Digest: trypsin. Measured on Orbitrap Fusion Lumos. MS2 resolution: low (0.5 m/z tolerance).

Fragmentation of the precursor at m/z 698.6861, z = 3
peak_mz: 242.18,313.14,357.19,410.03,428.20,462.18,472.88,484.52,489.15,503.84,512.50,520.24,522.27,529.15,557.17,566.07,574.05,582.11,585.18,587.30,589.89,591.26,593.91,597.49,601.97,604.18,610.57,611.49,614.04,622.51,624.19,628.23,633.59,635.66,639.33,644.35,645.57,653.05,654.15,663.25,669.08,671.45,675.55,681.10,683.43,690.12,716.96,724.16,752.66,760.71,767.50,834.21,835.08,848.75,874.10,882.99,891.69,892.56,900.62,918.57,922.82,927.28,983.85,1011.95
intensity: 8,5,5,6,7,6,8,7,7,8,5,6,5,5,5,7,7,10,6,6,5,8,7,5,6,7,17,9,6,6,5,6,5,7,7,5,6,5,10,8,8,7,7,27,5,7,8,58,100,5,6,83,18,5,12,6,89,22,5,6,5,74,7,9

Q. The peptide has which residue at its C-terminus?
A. Arginine (R).

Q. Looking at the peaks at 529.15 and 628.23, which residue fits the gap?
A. The gap amounts to 99.08; the matching residue is valine (V) at residue mass 99.07.

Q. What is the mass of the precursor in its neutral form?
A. Take the m/z, subtract 1.00728, multiply what remains by 3, and you get 2093.036 Da.

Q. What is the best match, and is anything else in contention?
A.
- AGLADYGPEGMSGFIVTRPR (99%)

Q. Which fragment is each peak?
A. b3 242.18; b4 313.14; y4 529.15; y10++ 582.11; b6 591.26; y11++ or y5-H2O 610.57; y5 628.23; y13++ 724.16; y14++ 752.66; y15++ or b17++ 834.21; y16++ 891.69; y17++ 927.28; y19++ 1011.95

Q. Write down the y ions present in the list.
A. y4, y5, y10, y13, y14, y16, y17 and y19.

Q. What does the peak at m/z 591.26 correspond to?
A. The peak at m/z 591.26 comes from b6, that is, the first 6 residues (AGLADY), charge 1+.

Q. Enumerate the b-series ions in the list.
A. b3, b4 and b6.

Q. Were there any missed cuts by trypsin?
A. Zero missed sites.